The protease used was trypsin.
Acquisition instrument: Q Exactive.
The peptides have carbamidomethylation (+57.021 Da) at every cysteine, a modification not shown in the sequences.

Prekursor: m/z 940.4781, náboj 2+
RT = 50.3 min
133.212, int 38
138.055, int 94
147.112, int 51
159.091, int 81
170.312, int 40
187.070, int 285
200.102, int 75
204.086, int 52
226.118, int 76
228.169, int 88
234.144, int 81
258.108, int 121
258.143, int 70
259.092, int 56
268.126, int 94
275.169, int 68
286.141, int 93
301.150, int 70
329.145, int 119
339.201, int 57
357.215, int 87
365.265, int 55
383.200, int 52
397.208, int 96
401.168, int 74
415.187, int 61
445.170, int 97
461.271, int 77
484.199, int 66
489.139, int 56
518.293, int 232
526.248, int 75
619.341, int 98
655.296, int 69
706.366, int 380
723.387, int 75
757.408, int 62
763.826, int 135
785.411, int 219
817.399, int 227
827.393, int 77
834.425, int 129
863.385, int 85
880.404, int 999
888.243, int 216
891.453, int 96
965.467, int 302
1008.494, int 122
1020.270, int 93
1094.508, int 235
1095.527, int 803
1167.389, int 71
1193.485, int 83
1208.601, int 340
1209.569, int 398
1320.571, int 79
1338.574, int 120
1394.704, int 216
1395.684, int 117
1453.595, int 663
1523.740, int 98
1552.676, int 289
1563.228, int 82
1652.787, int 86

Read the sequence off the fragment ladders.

The precursor's neutral mass is 1878.942 Da, given m/z 940.4781 and charge 2+.

Start at 19.018 (water plus a proton) and follow the y series from the C-terminus:
y1 147.112: +128.094 = K
y2 234.144: +87.032 = S
y3 397.208: +163.064 = Y
y4 526.248: +129.040 = E
y5 655.296: +129.048 = E
y7 880.404: +225.108 = a mass that would fit P + Q
y8 1008.494: +128.090 = K
y9 1095.527: +87.033 = S
y10 1208.601: +113.074 = L/I
y12 1523.740: +315.139 = a mass that would fit E + W
y13 1652.787: +129.047 = E
From the final y ion to the full peptide (MH+): 227.16 = a mass that would fit K + V

b series (read from the N-terminus; start 1.007, a proton):
b2 228.169: +227.162 = a mass that would fit K + V
b3 357.215: +129.046 = E
b? 785.411: +428.196 = a stretch of undetermined residues

Partial sequence: [227.162 Da]E[315.139 Da]LSK[225.108 Da]EEYSK. Any L could be I.

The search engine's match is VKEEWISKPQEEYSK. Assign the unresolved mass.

VK accounts for the 227.162 gap (calc. 227.163).
EW accounts for the 315.139 gap (calc. 315.122).
PQ accounts for the 225.108 gap (calc. 225.111).
The whole peptide comes to 1878.936 Da, against 1878.942 measured.

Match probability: 0.99
Identified fragments:
y1: 147.112
imm. W: 159.091
b2: 228.169
y2: 234.144
b3-H2O: 339.201
b3: 357.215
y3: 397.208
int EEW: 445.170
int PQEE: 484.199
y4: 526.248
y5: 655.296
b6: 785.411
y7-NH3: 863.385
y7: 880.404
y8: 1008.494
y9: 1095.527
y10: 1208.601
y11: 1394.704
y12: 1523.740
y13: 1652.787